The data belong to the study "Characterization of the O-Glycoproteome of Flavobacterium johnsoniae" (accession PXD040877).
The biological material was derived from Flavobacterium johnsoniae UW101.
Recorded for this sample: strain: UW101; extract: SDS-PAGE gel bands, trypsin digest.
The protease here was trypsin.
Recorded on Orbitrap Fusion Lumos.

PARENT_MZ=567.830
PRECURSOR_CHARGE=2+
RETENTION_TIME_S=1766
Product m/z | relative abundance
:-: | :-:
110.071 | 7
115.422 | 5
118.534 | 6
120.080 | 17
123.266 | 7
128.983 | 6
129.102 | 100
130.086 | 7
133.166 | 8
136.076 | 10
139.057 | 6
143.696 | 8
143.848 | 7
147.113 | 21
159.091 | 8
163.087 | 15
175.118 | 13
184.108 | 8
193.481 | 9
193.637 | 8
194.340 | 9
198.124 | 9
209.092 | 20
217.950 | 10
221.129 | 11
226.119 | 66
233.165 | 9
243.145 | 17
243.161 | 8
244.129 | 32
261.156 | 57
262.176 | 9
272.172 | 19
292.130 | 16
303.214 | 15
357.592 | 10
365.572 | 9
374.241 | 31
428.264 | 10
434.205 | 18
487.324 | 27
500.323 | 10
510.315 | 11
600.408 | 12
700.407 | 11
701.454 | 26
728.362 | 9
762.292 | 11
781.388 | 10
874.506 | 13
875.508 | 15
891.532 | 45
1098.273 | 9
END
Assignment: DKW(kyn)TIIINK
Confidence: good
Chemical formula: C52H87N13O15
Intensity explained: 58%
Organism: Flavobacterium johnsoniae
Order not shown by the fragments: none
Labelled peaks:
- y1 +K, 147.113
- y2 +N, 261.156
- y3 +I, 374.241
- y4 +I, 487.324
- y5 +I, 600.408
- y6 +T, 701.454
- y7 +W(kyn), 891.532
- y8^2+ +K, 510.315
- b2 +DK, 244.129
- b3 +W(kyn), 434.205
- b7, 874.506
- y1-18, 129.102
- y1-17, 130.086
- y2-18, 243.145
- b2-18, 226.119
- int W(kyn)T, 292.130
- Imm-W, 159.091